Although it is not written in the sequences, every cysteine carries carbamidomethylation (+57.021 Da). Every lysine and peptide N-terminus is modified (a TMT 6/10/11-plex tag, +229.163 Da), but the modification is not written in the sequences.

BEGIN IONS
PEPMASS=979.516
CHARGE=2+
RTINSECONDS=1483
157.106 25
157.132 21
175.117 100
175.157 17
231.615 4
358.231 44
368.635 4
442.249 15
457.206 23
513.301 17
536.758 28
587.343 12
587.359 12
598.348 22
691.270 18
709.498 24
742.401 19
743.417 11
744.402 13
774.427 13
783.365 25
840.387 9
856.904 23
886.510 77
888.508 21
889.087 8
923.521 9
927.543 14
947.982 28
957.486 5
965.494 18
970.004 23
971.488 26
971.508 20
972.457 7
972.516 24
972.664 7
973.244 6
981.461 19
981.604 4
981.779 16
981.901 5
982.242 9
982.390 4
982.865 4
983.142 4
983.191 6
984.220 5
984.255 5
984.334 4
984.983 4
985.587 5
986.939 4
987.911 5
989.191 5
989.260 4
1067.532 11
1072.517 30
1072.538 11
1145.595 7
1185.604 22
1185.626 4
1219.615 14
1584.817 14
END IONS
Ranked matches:
  QQQQAGSDLGTLQGAAR (prob. 99%)
Modified residues: only the fixed ones | Molecular formula: C77[13C]4H137N26[15N]O29 | Matched intensity: 31% | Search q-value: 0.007 | Observed mass: 1957.017 Da
Fragment annotation:
y1 175.117
y9 886.510
y12 1145.595
b1 358.231
b4 742.401
b7 957.486
b8 1072.517
b9 1185.604
b13 1584.817

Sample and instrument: Protein digestion was performed with trypsin.